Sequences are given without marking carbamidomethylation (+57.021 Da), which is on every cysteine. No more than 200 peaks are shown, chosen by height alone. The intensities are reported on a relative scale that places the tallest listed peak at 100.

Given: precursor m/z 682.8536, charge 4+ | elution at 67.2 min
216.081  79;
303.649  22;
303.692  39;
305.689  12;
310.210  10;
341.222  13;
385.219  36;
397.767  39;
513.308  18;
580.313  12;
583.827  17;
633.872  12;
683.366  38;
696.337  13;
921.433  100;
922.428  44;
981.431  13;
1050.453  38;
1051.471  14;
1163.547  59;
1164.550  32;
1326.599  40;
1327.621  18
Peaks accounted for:
580.313  y4+
921.433  y7+
1050.453  y8+
1163.547  y9+
1326.599  y10+
385.219  b3+
513.308  b4+
305.689  b5++
583.827  b11++
310.210  int(PVL)
1164.550  y9+ iso1
Possible sequences:
1) RLDKPVLATGDVHYLEPEDEIYR | 0.90
Modifications: none
Chemical formula: C122H190N32O39
Bonds covered: 9 of 22
Source protein: DNA polymerase III PolC-type (polC, Q8DWE0)
Species: Streptococcus mutans
Observed mass: 2727.385 Da
Stretches of unproven order: R1-D3, V6-D11, V12-H13, P17-D19, E20-R23

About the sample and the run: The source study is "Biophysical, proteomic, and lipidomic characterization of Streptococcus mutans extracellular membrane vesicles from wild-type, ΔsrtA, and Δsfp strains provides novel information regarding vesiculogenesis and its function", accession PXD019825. Taxon: Streptococcus mutans serotype C. Sample details: material: cytoplasmic membrane; medium: Terleckyj defined medium; genotype: wild type. The protease used was trypsin. Spectra from Q Exactive HF.